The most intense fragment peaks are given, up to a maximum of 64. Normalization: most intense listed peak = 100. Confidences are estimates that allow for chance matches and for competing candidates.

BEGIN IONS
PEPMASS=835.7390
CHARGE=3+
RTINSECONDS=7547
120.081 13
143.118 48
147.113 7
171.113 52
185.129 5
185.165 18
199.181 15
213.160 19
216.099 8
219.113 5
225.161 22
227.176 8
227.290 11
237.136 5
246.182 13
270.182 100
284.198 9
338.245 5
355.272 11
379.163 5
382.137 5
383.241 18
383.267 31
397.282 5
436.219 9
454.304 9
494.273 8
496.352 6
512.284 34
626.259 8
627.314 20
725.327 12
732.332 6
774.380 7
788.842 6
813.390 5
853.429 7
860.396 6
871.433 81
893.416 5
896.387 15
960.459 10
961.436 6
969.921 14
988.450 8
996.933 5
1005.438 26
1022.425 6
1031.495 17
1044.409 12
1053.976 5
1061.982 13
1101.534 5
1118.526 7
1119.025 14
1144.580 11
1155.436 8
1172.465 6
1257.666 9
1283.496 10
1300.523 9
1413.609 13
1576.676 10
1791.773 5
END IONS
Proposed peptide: no reliable match
Precursor neutral mass: 2504.195 Da

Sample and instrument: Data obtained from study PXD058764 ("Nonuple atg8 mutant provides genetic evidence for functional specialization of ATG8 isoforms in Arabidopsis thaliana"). Sample origin: Arabidopsis thaliana. Conditions of this sample: strain: Col-0; material: seedlings, 7-day-old; extract: streptavidin pull-down of biotinylated proteins, on-bead trypsin digest. Proteins were subjected to digestion with trypsin. The instrument was Orbitrap Exploris 480, and the fragmentation method was HCD.